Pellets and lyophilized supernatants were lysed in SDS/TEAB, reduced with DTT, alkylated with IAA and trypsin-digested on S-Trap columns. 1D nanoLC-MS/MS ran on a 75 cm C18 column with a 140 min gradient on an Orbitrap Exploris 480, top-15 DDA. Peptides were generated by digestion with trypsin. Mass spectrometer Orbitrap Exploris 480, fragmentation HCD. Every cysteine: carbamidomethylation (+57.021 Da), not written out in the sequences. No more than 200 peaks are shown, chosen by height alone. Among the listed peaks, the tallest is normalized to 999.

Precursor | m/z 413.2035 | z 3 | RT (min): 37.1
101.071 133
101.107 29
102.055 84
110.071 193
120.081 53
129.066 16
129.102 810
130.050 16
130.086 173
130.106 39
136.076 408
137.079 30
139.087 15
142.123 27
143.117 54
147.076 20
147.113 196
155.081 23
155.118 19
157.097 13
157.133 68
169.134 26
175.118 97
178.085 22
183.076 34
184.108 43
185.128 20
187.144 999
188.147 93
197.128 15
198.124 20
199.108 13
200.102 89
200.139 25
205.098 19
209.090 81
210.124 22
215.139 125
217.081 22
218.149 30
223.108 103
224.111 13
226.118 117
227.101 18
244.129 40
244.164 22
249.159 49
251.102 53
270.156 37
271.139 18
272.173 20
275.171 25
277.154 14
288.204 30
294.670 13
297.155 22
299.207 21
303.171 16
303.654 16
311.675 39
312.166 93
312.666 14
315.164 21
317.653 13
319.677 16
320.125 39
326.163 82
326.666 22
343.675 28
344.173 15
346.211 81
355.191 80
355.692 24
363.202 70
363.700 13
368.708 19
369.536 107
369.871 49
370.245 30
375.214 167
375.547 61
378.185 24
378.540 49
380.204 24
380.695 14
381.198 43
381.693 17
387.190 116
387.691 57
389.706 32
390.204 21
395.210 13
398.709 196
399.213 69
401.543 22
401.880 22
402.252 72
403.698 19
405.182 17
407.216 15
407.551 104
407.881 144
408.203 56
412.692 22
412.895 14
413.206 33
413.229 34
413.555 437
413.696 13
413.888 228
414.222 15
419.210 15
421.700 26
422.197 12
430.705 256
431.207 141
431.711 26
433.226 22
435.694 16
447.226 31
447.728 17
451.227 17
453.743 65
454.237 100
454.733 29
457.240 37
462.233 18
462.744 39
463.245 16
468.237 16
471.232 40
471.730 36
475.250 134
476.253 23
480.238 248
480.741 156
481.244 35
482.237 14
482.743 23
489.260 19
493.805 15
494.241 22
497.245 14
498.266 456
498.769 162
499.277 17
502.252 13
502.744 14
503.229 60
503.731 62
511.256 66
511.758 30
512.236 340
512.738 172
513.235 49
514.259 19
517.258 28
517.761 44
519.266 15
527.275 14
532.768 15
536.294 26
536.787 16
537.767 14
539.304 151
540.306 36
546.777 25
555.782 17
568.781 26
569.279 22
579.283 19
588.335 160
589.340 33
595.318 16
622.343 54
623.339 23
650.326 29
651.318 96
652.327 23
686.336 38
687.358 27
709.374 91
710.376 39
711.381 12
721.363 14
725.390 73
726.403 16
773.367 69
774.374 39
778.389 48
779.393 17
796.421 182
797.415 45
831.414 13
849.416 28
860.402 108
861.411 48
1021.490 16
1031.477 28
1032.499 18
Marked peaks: 187.14 [a2] | 136.08 [immonium Y] | 512.24 [y8²⁺] | 430.71 [y7²⁺] | 480.24 [y8-CH4SO²⁺] | 398.71 [y7-CH4SO²⁺] | 110.07 [immonium H] | 512.74 [y8²⁺ iso1] | 480.74 [y8-CH4SO²⁺ iso1] | 539.30 [y4] | 431.21 [y7²⁺ iso1] | 215.14 [b2] | 387.19 [y6²⁺] | 860.40 [y7] | 175.12 [y1] | 188.15 [a2 iso1] | 709.37 [y6-CH4SO] | 355.19 [y6-CH4SO²⁺] | 402.25 [y3] | 773.37 [y6] | 399.21 [y7-CH4SO²⁺ iso1] | 503.73 [y8-NH3²⁺] | 503.23 [y8-H2O²⁺] | 387.69 [y6²⁺ iso1] | 622.34 [y5-CH4SO] | 513.24 [y8²⁺ iso2] | 861.41 [y7 iso1] | 311.68 [y5-CH4SO²⁺] | 774.37 [y6 iso1] | 710.38 [y6-CH4SO iso1] | 686.34 [y5] | 270.16 [y4²⁺] | 540.31 [y4 iso1] | 481.24 [y8-CH4SO²⁺ iso2] | 413.21 [parent³⁺] | 447.23 [b4-H2O] | 137.08 [immonium Y iso1] | 288.20 [y2] | 343.68 [y5²⁺] | 431.71 [y7²⁺ iso2] | 568.78 [y9²⁺] | 421.70 [y7-H2O²⁺] | 355.69 [y6-CH4SO²⁺ iso1] | 378.19 [y6-H2O²⁺] | 569.28 [y9²⁺ iso1] | 197.13 [b2-H2O] | 344.17 [y5²⁺ iso1] | 422.20 [y7-NH3²⁺] | 711.38 [y6-CH4SO iso2]
Candidate: TLYSSM(+15.99)HNIR
Estimated confidence: near certain, 99%
Molecular formula: C52H84N16O17S
Monoisotopic mass: 1236.5921 Da
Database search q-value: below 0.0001
From protein: Alanine dehydrogenase (ald, A0A6N2W618)
Organism: Bacteroides intestinalis
Neutral mass: 1236.589 Da
Residues the ladder does not order: none
Likely co-fragmented peptide: DKAQAHIEAGAK (3+), giving 147.11 [y1] | 218.15 [y2] | 244.13 [b2] | 275.17 [y3] | 315.16 [b3] | 346.21 [y4] | 475.25 [y5] | 514.26 [b5] | 588.34 [y6] | 651.32 [b6] | 725.39 [y7]